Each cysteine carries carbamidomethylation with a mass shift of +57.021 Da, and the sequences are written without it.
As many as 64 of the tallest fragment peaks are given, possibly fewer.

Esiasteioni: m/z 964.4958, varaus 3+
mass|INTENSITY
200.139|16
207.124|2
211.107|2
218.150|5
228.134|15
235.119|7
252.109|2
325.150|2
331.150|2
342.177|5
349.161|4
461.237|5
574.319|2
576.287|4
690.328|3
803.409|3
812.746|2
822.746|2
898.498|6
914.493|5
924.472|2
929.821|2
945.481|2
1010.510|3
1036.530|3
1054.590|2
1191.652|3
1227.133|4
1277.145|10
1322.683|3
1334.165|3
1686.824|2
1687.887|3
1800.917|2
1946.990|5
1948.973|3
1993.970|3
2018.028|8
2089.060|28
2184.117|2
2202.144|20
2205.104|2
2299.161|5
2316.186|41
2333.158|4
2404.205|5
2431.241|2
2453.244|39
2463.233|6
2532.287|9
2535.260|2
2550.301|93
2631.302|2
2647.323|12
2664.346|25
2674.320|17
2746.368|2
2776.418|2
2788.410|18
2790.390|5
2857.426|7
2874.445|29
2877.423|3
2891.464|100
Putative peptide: NINPHNLAAFLNSYMHRPNILNEAK (confidence 99%)
Matched intensity: 80%
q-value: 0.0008
From protein: Protein NDRG3 (NEMVEDRAFT_v1g247562, A7SUY2)
Species: Nematostella vectensis
Order not shown by the fragments: N1-I2, F10-L11, N12-Y14, P18-I20, N22-E23, A24-K25
What each peak is: a2 (200.139); internal PH-CO (207.124); b2-NH3 (211.107); y2 (218.150); b2 (228.134); internal PH (235.119); internal HN (252.109); b3-NH3 (325.150); b3 (342.177); internal NPH (349.161); y4 (461.237); y5 (574.319); b5 (576.287); b6 (690.328); b7 (803.409); y8 (898.498); b9 (945.481); y18-NH3++ (1036.530); y9 (1054.590); y10 (1191.652); y21++ (1227.133); y11 (1322.683); y14 (1686.824); y16 (1946.990); b17 (1993.970); y17 (2018.028); y18 (2089.060); y19-H2O (2184.117); y19 (2202.144); y20-NH3 (2299.161); y20 (2316.186); b21 (2431.241); y21 (2453.244); y22-H2O (2532.287); y22 (2550.301); y23-NH3 (2647.323); y23 (2664.346); b23 (2674.320); prec (2891.464)

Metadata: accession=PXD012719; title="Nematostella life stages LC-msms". The sample under study is from Nematostella vectensis. Proteins were cut into peptides with trypsin. For these measurements the instrument was Q Exactive. Peaks come from MaxQuant's processed lists, in which most multiply charged fragments are given as 1+.